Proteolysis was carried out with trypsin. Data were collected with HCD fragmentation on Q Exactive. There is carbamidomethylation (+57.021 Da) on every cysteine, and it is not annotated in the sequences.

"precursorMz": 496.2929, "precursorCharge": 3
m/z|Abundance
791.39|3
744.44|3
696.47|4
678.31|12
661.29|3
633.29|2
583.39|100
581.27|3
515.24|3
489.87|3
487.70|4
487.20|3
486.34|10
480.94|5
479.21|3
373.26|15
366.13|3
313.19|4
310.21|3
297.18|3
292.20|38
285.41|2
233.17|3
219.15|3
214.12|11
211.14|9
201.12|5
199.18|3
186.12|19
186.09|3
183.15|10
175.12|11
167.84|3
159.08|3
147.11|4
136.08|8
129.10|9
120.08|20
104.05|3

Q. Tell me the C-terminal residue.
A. Arginine, symbol R.

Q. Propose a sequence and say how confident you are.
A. NVVSDYLIPLVVR [very strong, 99%]

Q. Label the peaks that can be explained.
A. y1 at 175.12; y3 at 373.26; y4 at 486.34; y5 at 583.39; y5++ at 292.20; y6 at 696.47; b2 at 214.12; b3 at 313.19; b5 at 515.24; b6 at 678.31; b7 at 791.39; b6-NH3 at 661.29; a2 at 186.12; int. IP-CO at 183.15; int. IP at 211.14; int. PLV at 310.21; int. SDYL at 479.21; immonium Y at 136.08

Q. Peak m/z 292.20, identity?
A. The m/z 292.20 peak is y5++, meaning the last 5 residues (PLVVR), charge 2+.